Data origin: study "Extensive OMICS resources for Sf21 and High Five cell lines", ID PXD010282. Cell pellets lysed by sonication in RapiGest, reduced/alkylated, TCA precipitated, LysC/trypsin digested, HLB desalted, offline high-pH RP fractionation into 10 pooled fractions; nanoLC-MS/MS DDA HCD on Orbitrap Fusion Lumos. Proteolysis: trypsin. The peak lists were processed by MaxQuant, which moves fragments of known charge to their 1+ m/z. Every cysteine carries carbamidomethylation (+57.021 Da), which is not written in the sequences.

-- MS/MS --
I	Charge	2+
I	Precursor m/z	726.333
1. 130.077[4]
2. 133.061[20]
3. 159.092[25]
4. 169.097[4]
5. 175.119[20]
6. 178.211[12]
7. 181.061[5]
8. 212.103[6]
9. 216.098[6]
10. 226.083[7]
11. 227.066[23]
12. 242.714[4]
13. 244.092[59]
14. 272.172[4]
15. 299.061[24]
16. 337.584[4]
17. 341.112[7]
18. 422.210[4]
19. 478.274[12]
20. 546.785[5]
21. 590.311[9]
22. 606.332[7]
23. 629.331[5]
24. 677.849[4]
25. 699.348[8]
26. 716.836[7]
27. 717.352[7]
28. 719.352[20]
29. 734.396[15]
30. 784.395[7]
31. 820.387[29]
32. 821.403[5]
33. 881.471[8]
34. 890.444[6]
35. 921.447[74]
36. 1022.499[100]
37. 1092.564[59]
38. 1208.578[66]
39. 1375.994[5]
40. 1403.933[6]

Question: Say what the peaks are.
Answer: 175.119 y1 | 590.311 y5 | 719.352 y6 | 820.387 y7 | 921.447 y8 | 1022.499 y9 | 1208.578 y10 | 244.092 b2 | 226.083 b2-H2O | 227.066 b2-NH3 | 216.098 a2 | 159.092 imm W

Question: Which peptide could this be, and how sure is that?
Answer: {"DQWTTTEVNMAR": "99%"}